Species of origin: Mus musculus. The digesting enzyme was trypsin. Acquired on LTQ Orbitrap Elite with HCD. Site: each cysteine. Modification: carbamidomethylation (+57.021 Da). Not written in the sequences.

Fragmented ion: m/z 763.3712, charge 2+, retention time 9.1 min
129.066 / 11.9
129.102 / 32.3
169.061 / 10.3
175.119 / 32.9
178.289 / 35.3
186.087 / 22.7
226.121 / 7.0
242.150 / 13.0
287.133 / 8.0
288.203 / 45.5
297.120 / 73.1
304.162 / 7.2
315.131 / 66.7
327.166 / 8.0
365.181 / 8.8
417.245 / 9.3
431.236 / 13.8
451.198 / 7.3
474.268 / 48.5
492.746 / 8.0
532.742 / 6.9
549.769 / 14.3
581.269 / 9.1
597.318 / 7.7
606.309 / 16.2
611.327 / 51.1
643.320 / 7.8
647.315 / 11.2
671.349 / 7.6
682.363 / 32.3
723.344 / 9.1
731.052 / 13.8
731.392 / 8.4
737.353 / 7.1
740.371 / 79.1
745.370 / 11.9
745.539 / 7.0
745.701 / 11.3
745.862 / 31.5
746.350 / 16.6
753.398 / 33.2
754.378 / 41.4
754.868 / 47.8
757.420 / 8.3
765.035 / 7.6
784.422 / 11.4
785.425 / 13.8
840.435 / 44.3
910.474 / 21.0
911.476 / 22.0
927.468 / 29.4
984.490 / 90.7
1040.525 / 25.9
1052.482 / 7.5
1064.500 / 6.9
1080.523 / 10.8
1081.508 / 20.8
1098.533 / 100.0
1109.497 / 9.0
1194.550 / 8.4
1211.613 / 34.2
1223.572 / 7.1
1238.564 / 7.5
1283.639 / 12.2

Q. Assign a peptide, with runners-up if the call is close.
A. EGQLNGSSAAHGEIR (99%)

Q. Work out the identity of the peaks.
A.
169.061	b2-H2O+
175.119	y1+
186.087	internal-GQ
242.150	internal-QL
287.133	a3+
288.203	y2+
297.120	b3-H2O+
315.131	b3+
417.245	y3+
474.268	y4+
492.746	y10++
549.769	y11++
581.269	b6-H2O+
606.309	y12++
611.327	y5+
682.363	y6+
753.398	y7+
754.378	p-H2O++
754.868	p-NH3++
840.435	y8+
927.468	y9+
984.490	y10+
1052.482	b11+
1080.523	y11-H2O+
1081.508	y11-NH3+
1098.533	y11+
1109.497	b12+
1211.613	y12+

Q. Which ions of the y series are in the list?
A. y1, y2, y3, y4, y5, y6, y7, y8, y9, y10, y11 and y12.

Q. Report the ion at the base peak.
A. m/z 1098.533 is y11+: the last 11 residues (NGSSAAHGEIR), charge 1+.

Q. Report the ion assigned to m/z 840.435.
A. That peak, m/z 840.435, is y8+: the last 8 residues (SAAHGEIR), charge 1+.

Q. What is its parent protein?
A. Protein FAM118B (Fam118b, Q8C569), residues 333 to 347.